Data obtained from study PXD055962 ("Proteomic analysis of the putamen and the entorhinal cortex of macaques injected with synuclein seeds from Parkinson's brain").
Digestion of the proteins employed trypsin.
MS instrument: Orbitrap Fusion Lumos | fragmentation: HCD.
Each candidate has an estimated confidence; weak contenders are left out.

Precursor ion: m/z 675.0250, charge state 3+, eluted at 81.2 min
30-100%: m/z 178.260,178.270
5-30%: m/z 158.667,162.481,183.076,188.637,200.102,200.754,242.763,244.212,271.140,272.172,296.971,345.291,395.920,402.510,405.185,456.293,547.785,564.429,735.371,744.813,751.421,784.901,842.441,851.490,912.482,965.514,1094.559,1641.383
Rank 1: AQAALVEFVEDVSHAAIPR (very high)
Molecular formula: C90H143N25O28 | Matched intensity: 37% | Cleavages seen: 9 of 18 | Neutral mass: 2022.053 Da | Order not fixed by the main ion series: A1-Q2, A4-L5, E7-V9, D11-V12, S13-A15, A16-I17, P18-R19
Peaks accounted for: y2 = 272.172; y4 = 456.293; y7 = 751.421; y9 = 965.514; y10 = 1094.559; y10²⁺ = 547.785; y13²⁺ = 735.371; y14²⁺ = 784.901; y17²⁺ = 912.482; b2 = 200.102; b3 = 271.140; b2-NH3 = 183.076